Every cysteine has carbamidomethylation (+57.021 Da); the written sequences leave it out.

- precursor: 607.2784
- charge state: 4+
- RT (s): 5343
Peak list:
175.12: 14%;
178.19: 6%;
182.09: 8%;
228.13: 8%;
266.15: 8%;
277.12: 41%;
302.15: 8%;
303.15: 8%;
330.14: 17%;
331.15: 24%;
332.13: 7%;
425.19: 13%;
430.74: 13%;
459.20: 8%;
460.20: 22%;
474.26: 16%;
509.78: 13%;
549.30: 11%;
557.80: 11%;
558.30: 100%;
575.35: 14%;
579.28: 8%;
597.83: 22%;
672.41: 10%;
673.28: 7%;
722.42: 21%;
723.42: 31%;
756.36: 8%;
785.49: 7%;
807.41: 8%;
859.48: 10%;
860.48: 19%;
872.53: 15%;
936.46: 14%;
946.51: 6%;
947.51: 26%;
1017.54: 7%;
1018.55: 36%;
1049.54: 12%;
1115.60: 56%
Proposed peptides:
1. SQEEAQLEMEAMLEDTGLHHK | 0.90
Formula: C100H160N28O38S2
Mass error: -1.8 ppm
Explained intensity: 7%
Bonds covered: 5 of 20
Protein: Retinal-specific phospholipid-transporting ATPase ABCA4 (ABCA4, P78363)
Position in protein: 1034-1054
Neutral mass: 2425.084 Da
Stretches of unproven order: S1-Q6, L7-E8, M9-M12, D15-K21
Annotated peaks: b6 (673.28), y13 2+ (756.36), y7 (807.41), y8 (936.46), y9 (1049.54)

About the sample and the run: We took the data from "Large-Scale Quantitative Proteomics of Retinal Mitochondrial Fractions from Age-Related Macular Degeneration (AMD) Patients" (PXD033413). This one is from Homo sapiens. Sample conditions: material: retinal pigment epithelium, organelle-enriched fraction; clinical group: early AMD (Minnesota Grading System stage 2). Digest: trypsin. Instrument = Orbitrap Fusion Lumos.